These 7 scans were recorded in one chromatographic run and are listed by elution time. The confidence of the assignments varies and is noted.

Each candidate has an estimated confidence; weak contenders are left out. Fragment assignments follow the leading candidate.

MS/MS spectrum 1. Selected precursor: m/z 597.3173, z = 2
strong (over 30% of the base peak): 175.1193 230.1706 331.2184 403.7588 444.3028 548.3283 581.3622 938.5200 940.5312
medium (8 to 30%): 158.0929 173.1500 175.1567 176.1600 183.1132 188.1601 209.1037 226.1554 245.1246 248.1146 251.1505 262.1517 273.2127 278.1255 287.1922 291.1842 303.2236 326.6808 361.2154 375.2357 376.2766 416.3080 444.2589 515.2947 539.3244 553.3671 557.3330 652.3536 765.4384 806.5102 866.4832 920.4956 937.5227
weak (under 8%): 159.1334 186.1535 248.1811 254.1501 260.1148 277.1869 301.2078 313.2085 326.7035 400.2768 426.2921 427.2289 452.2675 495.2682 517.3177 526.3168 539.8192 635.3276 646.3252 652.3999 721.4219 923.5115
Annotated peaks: 548.3283 -> precursor-H3PO4++, 230.1706 -> whole tag, 331.2184 -> b1, 175.1193 -> y1, 444.3028 -> b2, 581.3622 -> b3, 209.1037 -> int(HA), 515.2947 -> y5-H3PO4, 652.3536 -> y6-H3PO4, 303.2236 -> a1, 158.0929 -> y1-NH3, 553.3671 -> a3, 765.4384 -> y7-H3PO4, 416.3080 -> a2, 361.2154 -> b5-H3PO4++, 251.1505 -> int(LH), 444.2589 -> y4-H3PO4, 245.1246 -> y2-NH3, 262.1517 -> y2, 326.6808 -> y6-H3PO4++, 375.2357 -> y3, 721.4219 -> b5-H3PO4, 326.7035 -> b4++, 652.3999 -> b4, 426.2921 -> b2-H2O
Proposed sequence: [TMT6plex]-TLHAS[Phospho]LSR
Assignment confidence: near certain, 99%
Modified residues: a TMT 6/10/11-plex tag on the N-terminus and phosphorylation on S5; Monoisotopic mass: 1192.6168 Da; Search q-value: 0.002; Measured neutral mass: 1192.620 Da

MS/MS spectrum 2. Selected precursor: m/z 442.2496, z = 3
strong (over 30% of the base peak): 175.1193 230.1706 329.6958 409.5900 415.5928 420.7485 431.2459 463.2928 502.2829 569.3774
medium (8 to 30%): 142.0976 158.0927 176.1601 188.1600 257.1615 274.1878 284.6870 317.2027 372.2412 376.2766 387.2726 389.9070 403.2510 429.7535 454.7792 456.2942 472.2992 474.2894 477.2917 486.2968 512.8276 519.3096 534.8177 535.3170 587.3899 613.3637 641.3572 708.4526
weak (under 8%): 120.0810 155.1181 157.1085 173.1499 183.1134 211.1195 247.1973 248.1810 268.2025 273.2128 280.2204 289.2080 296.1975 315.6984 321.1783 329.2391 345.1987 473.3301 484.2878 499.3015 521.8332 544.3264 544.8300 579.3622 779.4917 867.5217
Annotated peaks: 175.1193 -> y1, 230.1706 -> whole tag, 420.7485 -> b6-H3PO4++, 329.6958 -> b4++, 431.2459 -> b2, 502.2829 -> b3, 409.5900 -> precursor-H3PO4+++, 569.3774 -> y5-H3PO4, 158.0927 -> y1-NH3, 456.2942 -> y4-H3PO4, 477.2917 -> b7-H3PO4++, 317.2027 -> b1, 641.3572 -> b4-NH3, 274.1878 -> y2, 387.2726 -> y3, 257.1615 -> y2-NH3, 403.2510 -> a2, 474.2894 -> a3, 289.2080 -> a1, 157.1085 -> y1-H2O
Proposed sequence: [TMT6plex]-SNARLS[Phospho]LVR
Assignment confidence: near certain, 99%
Modified residues: a TMT 6/10/11-plex tag on the N-terminus and phosphorylation on S6; Monoisotopic mass: 1323.7227 Da; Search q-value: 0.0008; Measured neutral mass: 1323.727 Da

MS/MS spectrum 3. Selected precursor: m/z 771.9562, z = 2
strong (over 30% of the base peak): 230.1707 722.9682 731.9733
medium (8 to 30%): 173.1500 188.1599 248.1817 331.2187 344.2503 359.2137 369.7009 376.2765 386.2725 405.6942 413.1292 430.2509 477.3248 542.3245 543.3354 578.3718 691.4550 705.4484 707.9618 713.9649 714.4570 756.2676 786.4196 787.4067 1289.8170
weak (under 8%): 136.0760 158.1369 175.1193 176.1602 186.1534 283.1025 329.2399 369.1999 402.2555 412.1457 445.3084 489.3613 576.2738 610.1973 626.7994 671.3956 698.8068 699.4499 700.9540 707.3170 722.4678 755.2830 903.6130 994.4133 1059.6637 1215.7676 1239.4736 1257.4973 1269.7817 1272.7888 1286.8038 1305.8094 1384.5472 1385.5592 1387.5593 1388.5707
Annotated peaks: 230.1707 -> whole tag, 722.9682 -> precursor-H3PO4++, 376.2765 -> y1, 578.3718 -> y3, 691.4550 -> y4, 542.3245 -> b3-H3PO4, 477.3248 -> y2, 386.2725 -> b1, 903.6130 -> y6, 1059.6637 -> y8-H3PO4, 445.3084 -> a2
Proposed sequence: [TMT6plex]-RSS[Phospho]LVITTK[TMT6plex]
Assignment confidence: likely, 65%
Close rivals: [TMT6plex]-RS[Phospho]SLVITTK[TMT6plex] [long shot, 30%]
Measured neutral mass: 1541.898 Da

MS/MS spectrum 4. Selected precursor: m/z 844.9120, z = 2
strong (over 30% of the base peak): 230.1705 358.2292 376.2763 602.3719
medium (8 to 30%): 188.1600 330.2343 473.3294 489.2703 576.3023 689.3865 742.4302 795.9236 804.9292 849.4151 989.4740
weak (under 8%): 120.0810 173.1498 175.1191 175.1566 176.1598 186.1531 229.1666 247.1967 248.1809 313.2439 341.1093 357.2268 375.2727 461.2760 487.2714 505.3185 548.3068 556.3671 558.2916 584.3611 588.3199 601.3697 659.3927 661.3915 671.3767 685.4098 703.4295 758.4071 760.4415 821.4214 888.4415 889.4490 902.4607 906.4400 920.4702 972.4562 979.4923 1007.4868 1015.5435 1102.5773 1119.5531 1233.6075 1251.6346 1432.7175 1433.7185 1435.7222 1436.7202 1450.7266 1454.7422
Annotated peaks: 230.1705 -> whole tag, 602.3719 -> y3, 358.2292 -> b1, 376.2763 -> y1, 576.3023 -> b3, 795.9236 -> precursor-H3PO4++, 330.2343 -> a1, 989.4740 -> b7-H3PO4, 489.2703 -> b2, 689.3865 -> b4, 742.4302 -> y5-H3PO4, 849.4151 -> b5, 821.4214 -> a5, 685.4098 -> y4-H3PO4, 906.4400 -> b6, 1233.6075 -> y9-H3PO4, 661.3915 -> a4, 548.3068 -> a3, 558.2916 -> b3-H2O, 902.4607 -> y6-H3PO4, 461.2760 -> a2, 671.3767 -> b4-H2O, 505.3185 -> y2, 1102.5773 -> y8-H3PO4, 584.3611 -> y3-H2O, 1015.5435 -> y7-H3PO4
Proposed sequence: [TMT6plex]-QMSLC[Carbamidomethyl]GT[Phospho]PEK[TMT6plex]
Assignment confidence: near certain, 99%
Modified residues: a TMT 6/10/11-plex tag on the N-terminus, carbamidomethylation on C5, phosphorylation on T7 and a TMT 6/10/11-plex tag on K10; Monoisotopic mass: 1687.8080 Da; Measured neutral mass: 1687.809 Da

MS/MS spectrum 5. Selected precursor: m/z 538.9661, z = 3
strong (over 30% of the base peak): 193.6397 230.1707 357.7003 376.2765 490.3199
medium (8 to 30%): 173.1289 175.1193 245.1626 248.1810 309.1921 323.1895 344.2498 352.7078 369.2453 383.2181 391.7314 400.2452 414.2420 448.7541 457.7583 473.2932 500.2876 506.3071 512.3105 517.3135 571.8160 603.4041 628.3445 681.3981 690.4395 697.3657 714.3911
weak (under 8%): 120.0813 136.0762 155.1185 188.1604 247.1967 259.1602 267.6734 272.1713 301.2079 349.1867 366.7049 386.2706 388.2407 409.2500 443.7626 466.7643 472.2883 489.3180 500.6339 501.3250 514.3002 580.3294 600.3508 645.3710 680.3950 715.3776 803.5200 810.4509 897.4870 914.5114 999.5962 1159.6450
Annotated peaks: 230.1707 -> whole tag, 490.3199 -> y2, 357.7003 -> b4-H3PO4++, 376.2765 -> y1, 193.6397 -> b1++, 690.4395 -> y4, 603.4041 -> y3, 506.3071 -> precursor-H3PO4+++, 500.2876 -> b2-NH3, 517.3135 -> b2, 628.3445 -> b3-NH3, 473.2932 -> y2-NH3, 323.1895 -> b3++, 457.7583 -> b6-H3PO4++, 714.3911 -> b4-H3PO4, 414.2420 -> b5-H3PO4++, 259.1602 -> b2++, 914.5114 -> b6-H3PO4, 803.5200 -> y5, 645.3710 -> b3, 386.2706 -> b1, 489.3180 -> a2, 514.3002 -> b7-H3PO4++
Proposed sequence: [TMT6plex]-RMQS[Phospho]LSLNK[TMT6plex]
Assignment confidence: near certain, 99%
Modified residues: a TMT 6/10/11-plex tag on the N-terminus, phosphorylation on S4 and a TMT 6/10/11-plex tag on K9; Monoisotopic mass: 1613.8730 Da; Measured neutral mass: 1613.876 Da

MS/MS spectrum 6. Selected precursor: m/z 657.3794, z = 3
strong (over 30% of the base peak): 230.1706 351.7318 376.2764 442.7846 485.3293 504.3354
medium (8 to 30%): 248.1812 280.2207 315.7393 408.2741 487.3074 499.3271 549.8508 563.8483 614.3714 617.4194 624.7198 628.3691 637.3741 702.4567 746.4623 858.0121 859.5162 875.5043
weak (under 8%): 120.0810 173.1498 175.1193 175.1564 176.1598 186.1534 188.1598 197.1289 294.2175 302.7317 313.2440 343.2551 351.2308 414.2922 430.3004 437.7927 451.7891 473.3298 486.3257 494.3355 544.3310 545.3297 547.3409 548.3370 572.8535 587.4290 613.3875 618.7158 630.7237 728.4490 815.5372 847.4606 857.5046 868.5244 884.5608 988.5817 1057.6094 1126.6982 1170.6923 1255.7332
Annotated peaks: 351.7318 -> b2++, 230.1706 -> whole tag, 376.2764 -> y1, 504.3354 -> y2, 442.7846 -> b4-H3PO4++, 628.3691 -> b7-H3PO4++, 563.8483 -> b6-H3PO4++, 617.4194 -> y3, 624.7198 -> precursor-H3PO4+++, 702.4567 -> b2, 487.3074 -> y2-NH3, 408.2741 -> b3++, 746.4623 -> y4, 499.3271 -> b5-H3PO4++, 875.5043 -> y5, 1255.7332 -> b7-H3PO4, 587.4290 -> b1, 1170.6923 -> y8-H3PO4, 294.2175 -> b1++, 815.5372 -> b3, 988.5817 -> y6, 1057.6094 -> y7-H3PO4, 728.4490 -> y4-H2O, 1126.6982 -> b6-H3PO4, 486.3257 -> y2-H2O, 884.5608 -> b4-H3PO4
Proposed sequence: [TMT6plex]-K[TMT6plex]DLS[Phospho]LEEIQK[TMT6plex]
Assignment confidence: near certain, 99%
Modified residues: a TMT 6/10/11-plex tag on the N-terminus, a TMT 6/10/11-plex tag on K1, phosphorylation on S4 and a TMT 6/10/11-plex tag on K10; Monoisotopic mass: 1969.1105 Da; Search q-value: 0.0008; Measured neutral mass: 1969.116 Da

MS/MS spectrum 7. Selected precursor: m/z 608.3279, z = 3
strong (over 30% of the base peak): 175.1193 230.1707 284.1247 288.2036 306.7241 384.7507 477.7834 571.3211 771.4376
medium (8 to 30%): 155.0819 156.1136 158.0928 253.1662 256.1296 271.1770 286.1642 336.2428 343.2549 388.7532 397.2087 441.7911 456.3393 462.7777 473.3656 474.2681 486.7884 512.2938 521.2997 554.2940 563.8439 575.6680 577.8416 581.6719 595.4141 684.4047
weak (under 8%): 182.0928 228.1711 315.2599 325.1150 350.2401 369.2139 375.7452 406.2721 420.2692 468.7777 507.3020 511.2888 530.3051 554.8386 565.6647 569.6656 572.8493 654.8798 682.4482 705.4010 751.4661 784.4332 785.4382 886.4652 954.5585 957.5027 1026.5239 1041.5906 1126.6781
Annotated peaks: 288.2036 -> y2, 571.3211 -> y5, 175.1193 -> y1, 284.1247 -> int(PGE), 771.4376 -> y7, 477.7834 -> b7-H3PO4++, 230.1707 -> whole tag, 306.7241 -> b3++, 384.7507 -> b5-H3PO4++, 343.2549 -> b1, 155.0819 -> int(PG), 554.2940 -> y5-NH3, 595.4141 -> b3-NH3, 456.3393 -> b2, 158.0928 -> y1-NH3, 521.2997 -> b8-H3PO4++, 397.2087 -> int(LPGE), 575.6680 -> precursor-H3PO4+++, 474.2681 -> y4, 271.1770 -> y2-NH3, 286.1642 -> y5++, 684.4047 -> y6, 577.8416 -> b9-H3PO4++, 654.8798 -> b11-H3PO4++, 315.2599 -> a1, 954.5585 -> b7-H3PO4, 886.4652 -> y8, 957.5027 -> y9, 350.2401 -> b4++, 420.2692 -> b6-H3PO4++, 1041.5906 -> b8-H3PO4, 682.4482 -> b4-NH3, 1026.5239 -> y10-H3PO4
Proposed sequence: [TMT6plex]-LLRSS[Phospho]ADSLPGELR
Assignment confidence: near certain, 98%
Modified residues: a TMT 6/10/11-plex tag on the N-terminus and phosphorylation on S5; Monoisotopic mass: 1821.9553 Da; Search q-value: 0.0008; Measured neutral mass: 1821.962 Da

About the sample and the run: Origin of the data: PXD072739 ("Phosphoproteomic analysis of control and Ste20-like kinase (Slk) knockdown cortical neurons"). The sample under study is from Mus musculus. Sample details: material: cultured cortical neurons; time: 14-15 days in vitro; medium: Basal Medium Eagle with B-27, FBS, glucose, L-glutamine; extract: phosphopeptide enrichment; mixed conditions: control vector (channels 126-128C) and Slk knockdown shRNA (channels 129N-131). Digestion protease: trypsin. Which instrument and fragmentation? Q Exactive and HCD.